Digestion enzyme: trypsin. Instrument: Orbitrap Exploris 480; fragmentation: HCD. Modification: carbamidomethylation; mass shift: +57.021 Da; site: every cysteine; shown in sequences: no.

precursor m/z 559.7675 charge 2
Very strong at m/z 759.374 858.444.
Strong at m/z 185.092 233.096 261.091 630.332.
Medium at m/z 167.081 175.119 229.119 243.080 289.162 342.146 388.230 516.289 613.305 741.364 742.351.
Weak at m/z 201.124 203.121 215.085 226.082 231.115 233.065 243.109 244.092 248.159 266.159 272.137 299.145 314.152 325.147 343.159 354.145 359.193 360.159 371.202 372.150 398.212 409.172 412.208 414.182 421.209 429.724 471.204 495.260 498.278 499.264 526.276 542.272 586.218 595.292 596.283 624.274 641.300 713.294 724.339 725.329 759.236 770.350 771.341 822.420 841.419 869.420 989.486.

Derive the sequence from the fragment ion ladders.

With m/z 559.7675 and charge 2+, the precursor has a neutral mass of 1117.520 Da.

y ladder, read from the C-terminal end, beginning with water plus a proton (19.018):
y1 175.119: +156.101 = R
y2 289.162: +114.043 = N
y3 388.230: +99.068 = V
y4 516.289: +128.059 = Q
y5 630.332: +114.043 = N
y6 759.374: +129.042 = E
y7 858.444: +99.070 = V
y8 989.486: +131.042 = M
Mass difference, last y ion to MH+: 129.04 = E

Stepping through the b ions from the N-terminus, beginning from a proton (1.007):
b2 261.091: +260.084 = a gap consistent with E + M
b3 360.159: +99.068 = V

The matched sequence, EMVENQVNR, has a theoretical mass of 1117.519 Da.

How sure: 99%
Interpreted peaks:
mz,ion
175.119,y1
289.162,y2
388.230,y3
516.289,y4
630.332,y5
759.374,y6
858.444,y7
429.724,y7++
989.486,y8
261.091,b2
360.159,b3
272.137,y2-NH3
371.202,y3-NH3
498.278,y4-H2O
499.264,y4-NH3
613.305,y5-NH3
741.364,y6-H2O
742.351,y6-NH3
841.419,y7-NH3
421.209,y7-NH3++
243.080,b2-H2O
342.146,b3-H2O
586.218,b5-NH3
713.294,b6-H2O
233.096,a2
201.124,VE-CO internal
203.121,MV-CO internal
226.082,EN-H2O internal
229.119,VE internal
231.115,MV internal
243.109,NQ internal
244.092,EN internal
343.159,VEN internal
372.150,ENQ internal